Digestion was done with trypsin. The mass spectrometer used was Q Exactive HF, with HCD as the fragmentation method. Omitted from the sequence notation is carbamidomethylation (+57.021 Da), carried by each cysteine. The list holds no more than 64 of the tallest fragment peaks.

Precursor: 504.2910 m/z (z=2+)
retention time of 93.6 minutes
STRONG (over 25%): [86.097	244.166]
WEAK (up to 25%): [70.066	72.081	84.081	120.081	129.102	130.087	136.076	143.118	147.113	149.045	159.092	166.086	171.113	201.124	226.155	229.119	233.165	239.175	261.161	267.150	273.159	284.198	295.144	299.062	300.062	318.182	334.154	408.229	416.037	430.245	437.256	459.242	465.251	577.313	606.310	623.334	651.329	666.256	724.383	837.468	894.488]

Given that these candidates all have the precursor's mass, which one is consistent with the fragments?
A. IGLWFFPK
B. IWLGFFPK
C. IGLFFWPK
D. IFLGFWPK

(C)

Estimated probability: 99%
Explained peaks:
147.113,y1
244.166,y2
430.245,y3
577.313,y4
724.383,y5
837.468,y6
894.488,y7
171.113,b2
284.198,b3
129.102,y1-H2O
130.087,y1-NH3
226.155,y2-H2O
143.118,a2
233.165,int. LF-CO
261.161,int. LF
267.150,int. FF-CO
295.144,int. FF
318.182,int. GLF
334.154,int. FW
408.229,int. LFF
465.251,int. GLFF
70.066,P immonium
84.081,K-NH3 immonium
86.097,L/I immonium
120.081,F immonium
159.092,W immonium